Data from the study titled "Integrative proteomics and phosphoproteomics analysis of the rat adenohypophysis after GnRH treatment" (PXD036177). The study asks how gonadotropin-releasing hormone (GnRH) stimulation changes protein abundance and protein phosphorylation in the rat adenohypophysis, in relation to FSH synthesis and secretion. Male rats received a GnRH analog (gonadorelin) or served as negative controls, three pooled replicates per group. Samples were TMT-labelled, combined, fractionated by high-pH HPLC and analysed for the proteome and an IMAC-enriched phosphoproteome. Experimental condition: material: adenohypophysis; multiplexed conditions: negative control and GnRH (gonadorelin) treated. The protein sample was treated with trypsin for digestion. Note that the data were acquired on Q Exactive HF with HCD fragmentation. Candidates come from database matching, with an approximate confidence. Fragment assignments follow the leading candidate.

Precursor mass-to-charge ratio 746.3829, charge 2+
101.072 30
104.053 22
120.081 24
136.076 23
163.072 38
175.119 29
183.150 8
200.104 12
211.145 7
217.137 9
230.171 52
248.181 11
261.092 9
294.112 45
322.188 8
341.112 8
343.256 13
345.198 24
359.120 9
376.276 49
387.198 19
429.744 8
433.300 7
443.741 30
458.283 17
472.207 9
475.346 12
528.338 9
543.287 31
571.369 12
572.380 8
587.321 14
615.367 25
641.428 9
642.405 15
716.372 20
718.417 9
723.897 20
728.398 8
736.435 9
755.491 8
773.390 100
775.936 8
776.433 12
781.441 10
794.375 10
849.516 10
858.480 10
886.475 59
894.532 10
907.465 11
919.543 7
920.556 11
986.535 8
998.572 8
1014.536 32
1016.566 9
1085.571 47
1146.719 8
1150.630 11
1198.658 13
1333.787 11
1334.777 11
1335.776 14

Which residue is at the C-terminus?
Q = glutamine.

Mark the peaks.
- 294.11: y2
- 345.20: b1
- 458.28: b2
- 587.32: b3
- 716.37: b4
- 773.39: b5
- 886.48: b6
- 1014.54: b7
- 1085.57: b8
- 1198.66: b9
- 858.48: a6
- 986.54: a7
- 101.07: immonium Q
- 104.05: immonium M
- 230.17: cleaved tag

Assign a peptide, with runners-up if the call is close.
[TMT6plex]-DLEEGIQALM[Oxidation]Q - 99%